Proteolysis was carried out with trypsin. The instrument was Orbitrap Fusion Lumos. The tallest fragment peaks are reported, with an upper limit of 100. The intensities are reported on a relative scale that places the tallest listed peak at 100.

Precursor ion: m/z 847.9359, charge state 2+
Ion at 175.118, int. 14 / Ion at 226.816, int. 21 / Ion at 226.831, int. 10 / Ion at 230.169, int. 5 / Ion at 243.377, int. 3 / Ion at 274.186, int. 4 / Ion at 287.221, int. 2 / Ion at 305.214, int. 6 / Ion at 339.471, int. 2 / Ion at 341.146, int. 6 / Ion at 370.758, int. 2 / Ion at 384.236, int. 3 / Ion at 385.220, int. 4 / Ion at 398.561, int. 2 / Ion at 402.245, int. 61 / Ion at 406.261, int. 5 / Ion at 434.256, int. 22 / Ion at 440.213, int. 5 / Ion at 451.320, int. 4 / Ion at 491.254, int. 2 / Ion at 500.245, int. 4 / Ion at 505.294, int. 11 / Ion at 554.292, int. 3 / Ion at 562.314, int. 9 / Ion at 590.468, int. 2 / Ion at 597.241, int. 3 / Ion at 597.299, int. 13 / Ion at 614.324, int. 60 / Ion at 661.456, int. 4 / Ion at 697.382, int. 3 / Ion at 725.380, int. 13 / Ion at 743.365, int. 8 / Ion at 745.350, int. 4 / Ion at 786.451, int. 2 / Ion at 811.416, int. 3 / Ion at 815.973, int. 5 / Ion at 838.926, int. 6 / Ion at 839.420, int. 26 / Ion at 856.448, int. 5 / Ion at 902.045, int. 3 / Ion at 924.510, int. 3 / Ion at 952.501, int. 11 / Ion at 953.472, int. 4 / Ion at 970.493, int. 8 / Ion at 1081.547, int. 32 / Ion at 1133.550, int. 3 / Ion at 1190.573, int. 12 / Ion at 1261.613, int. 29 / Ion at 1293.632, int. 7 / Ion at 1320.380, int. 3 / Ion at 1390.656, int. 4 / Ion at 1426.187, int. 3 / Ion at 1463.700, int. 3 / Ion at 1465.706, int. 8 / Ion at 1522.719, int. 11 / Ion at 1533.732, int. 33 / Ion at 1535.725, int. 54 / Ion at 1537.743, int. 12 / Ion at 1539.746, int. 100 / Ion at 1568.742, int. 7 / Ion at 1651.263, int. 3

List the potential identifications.
[+304.2071]-EAGYNIEPDQVR (99%)

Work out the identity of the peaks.
y(1)	175.118
y(2)	274.186
y(3)	402.245
y(5)	614.324
y(6)	743.365
y(7)	856.448
y(8)	970.493
y(9)	1133.550
y(10)	1190.573
y(11)	1261.613
b(1)	434.256
b(2)	505.294
b(3)	562.314
b(4)	725.380
b(5)	839.420
b(6)	952.501
b(7)	1081.547
b(9)	1293.632
y(3)-H2O	384.236
y(3)-NH3	385.220
y(4)-NH3	500.245
y(5)-NH3	597.299
y(8)-NH3	953.472
a(1)	406.261
a(4)	697.382
a(6)	924.510
parent-H2O^2	838.926
int(PDQ)	341.146
int(PDQV)	440.213
whole tag	305.214

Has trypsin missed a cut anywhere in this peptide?
Missed cleavages: none.

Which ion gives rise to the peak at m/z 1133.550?
What appears at m/z 1133.550 is y(9), namely the last 9 residues (YNIEPDQVR), charge 1+.